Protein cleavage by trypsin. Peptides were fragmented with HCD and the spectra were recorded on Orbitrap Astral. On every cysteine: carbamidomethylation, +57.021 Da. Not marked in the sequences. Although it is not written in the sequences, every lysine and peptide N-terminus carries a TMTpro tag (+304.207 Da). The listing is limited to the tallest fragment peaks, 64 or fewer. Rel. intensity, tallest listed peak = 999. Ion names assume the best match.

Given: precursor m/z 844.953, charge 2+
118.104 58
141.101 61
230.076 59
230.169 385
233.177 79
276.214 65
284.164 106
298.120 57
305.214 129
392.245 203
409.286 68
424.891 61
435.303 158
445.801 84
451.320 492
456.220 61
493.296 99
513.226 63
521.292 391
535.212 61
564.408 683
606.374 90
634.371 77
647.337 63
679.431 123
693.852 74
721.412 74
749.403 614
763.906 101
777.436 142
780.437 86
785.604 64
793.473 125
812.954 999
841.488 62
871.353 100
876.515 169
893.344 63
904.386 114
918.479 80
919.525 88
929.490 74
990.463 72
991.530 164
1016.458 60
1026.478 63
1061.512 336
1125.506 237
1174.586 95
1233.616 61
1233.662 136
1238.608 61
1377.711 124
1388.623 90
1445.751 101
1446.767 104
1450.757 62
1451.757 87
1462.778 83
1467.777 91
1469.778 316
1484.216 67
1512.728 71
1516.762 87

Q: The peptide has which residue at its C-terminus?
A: K (lysine).

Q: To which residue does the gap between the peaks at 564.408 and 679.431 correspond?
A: The match is aspartate (D): gap 115.023, residue mass 115.027.

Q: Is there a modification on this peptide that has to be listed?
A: Yes, the peptide has oxidation on M5.

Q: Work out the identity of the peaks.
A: 451.32 y1 +K, 564.41 y2 +I, 679.43 y3 +D, 793.47 y4 +N, 392.25 b1 +S, 521.29 b2 +E, 634.37 b3 +I, 749.40 b4 +D, 1125.51 b7 +M[Oxidation]ND, 1238.61 b8 +I, 876.52 y5-CH4SO, 1233.66 y8-CH4SO, 1061.51 b7-CH4SO, 1174.59 b8-CH4SO, 493.30 a2, 606.37 a3, 812.95 prec-CH4SO++, 305.21 whole tag

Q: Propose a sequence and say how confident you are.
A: SEIDM[Oxidation]NDIK (prob. 99%)

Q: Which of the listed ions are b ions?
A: b1, b2, b3, b4, b7 and b8.

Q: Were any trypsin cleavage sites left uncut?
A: No, none.

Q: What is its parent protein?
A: Annexin A1 (ANXA1, P04083), residues 304 to 312.

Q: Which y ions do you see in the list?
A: y1, y2, y3 and y4.